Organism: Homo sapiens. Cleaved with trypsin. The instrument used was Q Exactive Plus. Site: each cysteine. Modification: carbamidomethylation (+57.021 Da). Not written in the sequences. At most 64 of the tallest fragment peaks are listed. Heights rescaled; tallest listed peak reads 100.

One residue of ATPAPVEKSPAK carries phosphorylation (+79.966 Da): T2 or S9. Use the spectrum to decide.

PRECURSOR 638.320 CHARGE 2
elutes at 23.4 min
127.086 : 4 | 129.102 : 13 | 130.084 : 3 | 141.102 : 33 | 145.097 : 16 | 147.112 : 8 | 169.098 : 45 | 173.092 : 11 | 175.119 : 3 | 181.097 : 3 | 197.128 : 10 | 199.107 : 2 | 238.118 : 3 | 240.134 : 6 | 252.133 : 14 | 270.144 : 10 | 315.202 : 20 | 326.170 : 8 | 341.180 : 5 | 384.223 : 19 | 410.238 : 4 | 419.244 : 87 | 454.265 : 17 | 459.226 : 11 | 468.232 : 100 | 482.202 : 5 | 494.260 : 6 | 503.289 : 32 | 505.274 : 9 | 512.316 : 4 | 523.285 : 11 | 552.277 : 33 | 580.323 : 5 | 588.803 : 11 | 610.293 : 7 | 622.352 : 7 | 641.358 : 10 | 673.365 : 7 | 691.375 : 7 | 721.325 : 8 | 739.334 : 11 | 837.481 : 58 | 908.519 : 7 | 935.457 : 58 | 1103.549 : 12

The site is S9: ATPAPVEKS(ph)PAK. y8²⁺ at 468.232, y10²⁺ at 552.277 and y8 at 935.457 can be matched with the modification on S9, but not with it on T2.

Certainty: secure
Interpreted peaks:
m/z 147.112: y1
m/z 315.202: y3
m/z 482.202: y4
m/z 610.293: y5
m/z 739.334: y6
m/z 935.457: y8
m/z 468.232: y8²⁺
m/z 1103.549: y10
m/z 552.277: y10²⁺
m/z 173.092: b2
m/z 270.144: b3
m/z 341.180: b4
m/z 129.102: y1-H2O
m/z 130.084: y1-NH3
m/z 384.223: y4-H3PO4
m/z 512.316: y5-H3PO4
m/z 641.358: y6-H3PO4
m/z 721.325: y6-H2O
m/z 837.481: y8-H3PO4
m/z 419.244: y8-H3PO4²⁺
m/z 459.226: y8-H2O²⁺
m/z 908.519: y9-H3PO4
m/z 503.289: y10-H3PO4²⁺
m/z 252.133: b3-H2O
m/z 145.097: a2
m/z 141.102: internal PA-CO
m/z 169.098: internal PA
m/z 181.097: internal TP-H2O
m/z 197.128: internal PV
m/z 199.107: internal TP
m/z 326.170: internal PVE
m/z 454.265: internal PVEK
m/z 494.260: internal PAPVE
m/z 622.352: internal PAPVEK